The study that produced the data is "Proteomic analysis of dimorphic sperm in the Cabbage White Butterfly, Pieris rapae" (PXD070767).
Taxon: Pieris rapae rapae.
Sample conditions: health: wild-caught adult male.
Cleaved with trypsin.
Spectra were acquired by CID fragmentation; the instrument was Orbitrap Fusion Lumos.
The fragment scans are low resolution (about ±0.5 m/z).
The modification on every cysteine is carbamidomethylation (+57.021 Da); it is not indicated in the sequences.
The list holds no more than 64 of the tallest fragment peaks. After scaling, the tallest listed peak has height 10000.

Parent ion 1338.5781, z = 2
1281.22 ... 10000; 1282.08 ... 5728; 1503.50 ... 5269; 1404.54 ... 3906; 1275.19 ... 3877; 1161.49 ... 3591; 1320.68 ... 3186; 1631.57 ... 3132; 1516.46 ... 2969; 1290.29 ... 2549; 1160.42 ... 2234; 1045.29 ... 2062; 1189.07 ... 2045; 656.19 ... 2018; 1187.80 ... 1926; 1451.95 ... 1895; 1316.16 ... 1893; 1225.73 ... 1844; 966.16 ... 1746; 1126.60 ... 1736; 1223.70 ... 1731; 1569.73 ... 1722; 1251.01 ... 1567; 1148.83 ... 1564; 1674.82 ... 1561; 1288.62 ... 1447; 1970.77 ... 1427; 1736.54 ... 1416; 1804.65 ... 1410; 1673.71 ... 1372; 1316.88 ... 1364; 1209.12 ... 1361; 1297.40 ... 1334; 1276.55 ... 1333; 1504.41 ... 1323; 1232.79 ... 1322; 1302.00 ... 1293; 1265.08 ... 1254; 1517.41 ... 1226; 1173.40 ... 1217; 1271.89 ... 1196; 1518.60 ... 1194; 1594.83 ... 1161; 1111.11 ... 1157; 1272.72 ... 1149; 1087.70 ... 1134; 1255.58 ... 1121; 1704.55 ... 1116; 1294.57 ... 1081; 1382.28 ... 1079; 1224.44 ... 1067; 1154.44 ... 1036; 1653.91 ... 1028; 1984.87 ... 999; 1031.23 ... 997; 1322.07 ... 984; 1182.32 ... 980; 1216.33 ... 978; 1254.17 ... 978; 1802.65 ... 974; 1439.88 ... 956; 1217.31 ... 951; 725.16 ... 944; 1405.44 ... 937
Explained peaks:
- y(7), 656.19
- y(12), 1045.29
- y(13) +D, 1160.42
- y(15) +ED, 1404.54
- y(16) +V, 1503.50
- y(18) +AV, 1673.71
- y(19) +E, 1802.65
- y(26)^2, 1281.22
- b(11), 1173.40
- b(14) +VED, 1516.46
- b(15) +D, 1631.57
- y(15) iso1, 1405.44
- y(16) iso1, 1504.41
- b(14) iso1, 1517.41
- y(18) iso1, 1674.82
Proposed peptide: N[Deamidated]GEDAEEKEAVVEDDSAGSSPNAAAGR (strong, 85%) or none of these (very weak, 15%)
Modified residues: deamidation on N1; Precursor error: -0.5 ppm; Backbone bonds with an ion: 8 of 26; Protein: Uncharacterized protein (A0A220K8J2); Protein positions: 138-164; Neutral mass: 2675.142 Da; Stretches of unproven order: G2-K8, A10-V11, E13-D14, S16-S20, P21-R27